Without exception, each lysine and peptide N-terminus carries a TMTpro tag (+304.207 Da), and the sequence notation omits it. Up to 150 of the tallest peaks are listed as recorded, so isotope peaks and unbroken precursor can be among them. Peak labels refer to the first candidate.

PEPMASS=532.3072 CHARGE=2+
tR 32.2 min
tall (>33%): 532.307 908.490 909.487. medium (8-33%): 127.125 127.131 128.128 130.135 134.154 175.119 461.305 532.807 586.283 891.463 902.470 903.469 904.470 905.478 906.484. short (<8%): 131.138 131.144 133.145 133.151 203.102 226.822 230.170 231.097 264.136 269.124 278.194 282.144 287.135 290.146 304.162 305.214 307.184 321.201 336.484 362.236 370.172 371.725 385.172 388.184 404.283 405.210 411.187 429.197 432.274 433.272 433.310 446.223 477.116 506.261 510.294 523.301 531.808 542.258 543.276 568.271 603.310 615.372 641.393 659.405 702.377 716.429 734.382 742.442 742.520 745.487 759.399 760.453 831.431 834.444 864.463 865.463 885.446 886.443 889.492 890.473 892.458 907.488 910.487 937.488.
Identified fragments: 175.119 (y(1)), 304.162 (y(2)), 405.210 (y(3)), 506.261 (y(4)), 603.310 (y(5)), 702.377 (y(6)), 362.236 (b(1)), 461.305 (b(2)), 659.405 (b(4)), 760.453 (b(5)), 889.492 (b(6)), 287.135 (y(2)-NH3), 388.184 (y(3)-NH3), 586.283 (y(5)-NH3), 641.393 (b(4)-H2O), 742.442 (b(5)-H2O), 433.310 (a(2)), 523.301 (p-H2O 2+), 532.307 (p 2+), 429.197 (internal-PTTE), 305.214 (tag ion), 127.125 (reporter), 127.131 (reporter), 128.128 (reporter), 130.135 (reporter), 131.138 (reporter), 131.144 (reporter), 133.145 (reporter), 133.151 (reporter), 134.154 (reporter), 532.807 (p 2+ iso1)
Peptide call: GVPTTER (confidence 0.99)
Modified residues: only the fixed ones
Elemental formula: C39[13C]7H79N11[15N]2O15
Monoisotopic mass: 1062.5994 Da
Bond coverage: 6 of 6
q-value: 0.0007
Protein: Zinc protease (Bd3869, Q6MGQ5)
Protein's organism: Bdellovibrio bacteriovorus
Stretches of unproven order: none

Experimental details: The analysed material came from Bdellovibrio bacteriovorus HD100. The sample: strain: HD100 and K-12 MG1655; material: cell pellet; genotype: wild type; medium: Ca/HEPES buffer. The protease used was trypsin. The spectra were recorded on Orbitrap Fusion Lumos.